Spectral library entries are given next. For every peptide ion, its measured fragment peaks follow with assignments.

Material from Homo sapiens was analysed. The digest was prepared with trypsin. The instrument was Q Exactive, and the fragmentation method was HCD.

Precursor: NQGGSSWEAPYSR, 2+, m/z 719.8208
1196.528,100.0 = y11
132.077,81.1
243.108,73.4 = b2
522.266,71.3 = y4
593.303,59.3 = y5
226.083,51.3 = b2-NH3
722.343,41.6 = y6
908.418,37.0 = y7
1139.503,27.4 = y10
995.446,25.0 = y8
175.120,16.3 = y1
209.057,16.3
115.050,15.7 = int GG
1293.184,11.2
320.875,10.3
136.579,9.5
130.653,8.8
135.294,8.8
Confidence: confident, 99%

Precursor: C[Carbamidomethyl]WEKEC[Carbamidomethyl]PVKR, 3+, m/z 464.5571
129.103,100.0
175.119,90.1 = y1
136.076,54.8
499.336,51.4 = y4
120.081,50.7
110.072,48.2
133.043,44.3 = a1
319.123,44.0 = a2
102.056,42.7 = immonium E
385.257,40.3 = y3-NH3
486.242,38.4
651.330,29.1
434.221,28.0
195.077,26.7
514.273,25.7 = y8-H2O++
458.754,24.4 = y7++
788.409,24.0 = y6
147.113,21.1
178.053,21.0
240.135,19.8
523.277,18.8 = y8++
650.328,18.8
130.087,18.5
132.081,17.4
197.129,17.3
659.371,17.0 = y5
458.887,16.7 = precursor-NH3+++
361.027,16.7
597.283,16.7
173.129,16.3
250.172,16.2 = y4++
167.082,16.2
101.072,16.0
158.093,15.4 = y1-NH3
259.074,14.8
246.156,14.7
874.423,14.4
616.818,14.3 = y9++ M+1
625.820,13.9
303.177,13.6
303.214,13.2 = y2
130.066,12.7
450.245,12.6 = y7-NH3++
534.256,12.3
477.734,11.6
143.118,11.3
169.134,11.2
616.315,11.2 = y9++
276.167,10.8
283.144,10.6
188.049,10.3
104.053,10.1
196.060,9.7
193.132,9.6 = y3-NH3++
322.188,9.5
115.087,9.1
402.282,9.1 = y3
195.114,8.8
330.188,8.8 = y5++
112.087,8.5 = immonium R-NH3
96.917,8.5
116.017,8.5
201.124,8.4
171.114,8.3
Confidence: confident, 99%

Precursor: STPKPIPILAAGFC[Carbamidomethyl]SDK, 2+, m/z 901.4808
226.155,100.0
129.103,47.0 = y1-H2O
1178.589,42.2 = y11
1388.726,42.1 = y13
183.149,12.5
367.234,11.8
713.290,11.8 = y6
436.292,11.7 = int PKPI
784.332,11.0 = y7
855.371,9.9 = y8
211.144,8.9
968.449,8.7 = y9
807.434,8.5 = y15++
589.795,6.3 = y11++
509.203,6.2 = y4
880.527,5.0
361.188,4.9
1390.693,4.7
349.173,4.2 = y3
147.113,4.1 = y1
396.223,4.0 = b4-H2O
1516.793,4.0
324.229,3.9 = int IPI
656.262,3.8 = y5
1522.407,3.8
226.120,3.7
1179.350,3.7
540.545,3.6
120.082,3.6 = immonium F
1049.578,3.5
339.239,3.4 = int KPI
226.178,3.3
130.956,3.3
154.304,3.2
222.122,3.2
758.914,3.0 = y14++
268.129,3.0 = b3-H2O
879.465,2.9
883.463,2.9
1178.343,2.7
189.087,2.7 = b2
466.300,2.7 = int PILAA
276.806,2.7
327.201,2.7 = int TPK
116.072,2.5
225.314,2.5
262.142,2.5 = y2
490.397,2.4
198.428,2.4
175.590,2.2
115.087,2.2
264.518,2.1
234.132,2.1
173.196,2.1
139.602,1.9
Confidence: confident, 99%

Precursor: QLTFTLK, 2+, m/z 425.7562
147.113,100.0 = y1
197.129,95.9 = int LT-H2O
361.244,69.5 = y3
609.361,69.0 = y5
416.750,68.7 = precursor-H2O++
129.102,60.9 = y1-H2O
120.081,56.5 = immonium F
130.087,56.0 = y1-NH3
260.197,47.6 = y2
196.145,45.6
508.313,40.8 = y4
555.293,38.6
214.155,33.7 = a2
221.129,31.5 = int TF-CO
350.171,23.4 = int TFT
224.139,20.9 = b2-H2O
249.123,20.4 = int TF
332.161,18.5 = int TFT-H2O
129.066,16.0
326.171,15.6 = b3-NH3
187.145,15.0 = int LT-CO
472.253,14.0 = b4-H2O
529.270,12.8
325.187,12.6 = b3-H2O
225.122,12.3 = b2-NH3
573.305,11.9 = b5-H2O
101.071,10.7 = a1
141.066,10.4
215.139,10.1 = int LT
556.285,10.1
169.134,8.7
202.108,7.8
305.184,7.8 = y5++
123.117,7.8
231.113,7.5 = int TF-H2O
296.178,7.4 = y5-H2O++
407.746,6.9
445.244,6.5
242.187,6.4 = y2-H2O
722.439,6.2 = y6
175.119,6.0
428.225,5.9
242.149,5.9 = b2
490.301,5.9 = y4-H2O
344.198,5.8
284.683,5.7
686.385,5.6 = b6-H2O
408.238,5.6
143.094,5.3
203.118,5.2
454.246,5.2
278.149,5.1
463.255,5.1 = int LTFT
152.108,4.9
216.124,4.9
197.110,4.7
254.660,4.6 = y4++
264.154,4.5
682.365,4.2
591.353,4.2 = y5-H2O
136.076,4.0
668.376,4.0
394.732,3.7
184.133,3.7
Confidence: confident, 99%

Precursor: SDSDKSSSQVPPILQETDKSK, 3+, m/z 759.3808
628.349,100.0 = y11++
1255.694,38.1 = y11
1158.644,34.4 = y10
922.370,25.6 = b9
1021.449,22.6 = b10
203.067,12.1 = b2
835.427,9.2 = y7
579.823,9.1 = y10++
750.848,9.0
819.386,8.9
234.144,8.9 = y2
452.687,8.6 = b9-H2O++
619.345,8.1 = y11-H2O++
948.496,7.9 = y8
578.316,7.9 = y5
1022.432,7.5
1061.580,6.8 = y9
183.148,6.6
1003.426,6.4 = b10-H2O
169.133,6.3
308.197,6.0 = int PPI
974.497,5.7
1163.533,5.6
385.384,5.4
424.978,5.0
397.168,5.0
200.138,4.7
533.219,4.6 = b5
300.152,4.4
Confidence: confident, 99%